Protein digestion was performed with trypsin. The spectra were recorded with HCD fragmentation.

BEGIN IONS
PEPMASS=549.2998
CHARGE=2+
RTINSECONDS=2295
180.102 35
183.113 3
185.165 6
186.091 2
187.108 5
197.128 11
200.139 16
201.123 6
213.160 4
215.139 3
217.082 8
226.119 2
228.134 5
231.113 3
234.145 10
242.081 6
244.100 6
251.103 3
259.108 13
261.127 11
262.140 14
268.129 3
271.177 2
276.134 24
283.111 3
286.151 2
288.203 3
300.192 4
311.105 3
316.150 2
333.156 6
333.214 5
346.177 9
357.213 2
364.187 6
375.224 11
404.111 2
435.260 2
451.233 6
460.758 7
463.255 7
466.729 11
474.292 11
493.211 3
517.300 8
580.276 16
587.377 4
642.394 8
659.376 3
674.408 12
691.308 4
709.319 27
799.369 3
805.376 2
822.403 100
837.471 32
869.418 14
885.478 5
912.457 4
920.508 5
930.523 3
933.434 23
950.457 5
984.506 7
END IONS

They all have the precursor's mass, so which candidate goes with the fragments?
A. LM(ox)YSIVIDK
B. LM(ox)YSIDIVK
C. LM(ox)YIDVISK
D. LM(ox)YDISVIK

Choice A, LM(ox)YSIVIDK. Matching the b and y ions to the spectrum gives 8 for A, 6 for B, 5 for C and 4 for D.

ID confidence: very high
Peak assignments: 197.128 b2-CH4SO, 261.127 b2, 262.140 y2, 357.213 y3-H2O, 375.224 y3, 474.292 y4, 493.211 b4-H2O, 517.300 prec-CH4SO++, 587.377 y5, 659.376 b6-CH4SO, 674.408 y6, 837.471 y7, 920.508 y8-CH4SO, 984.506 y8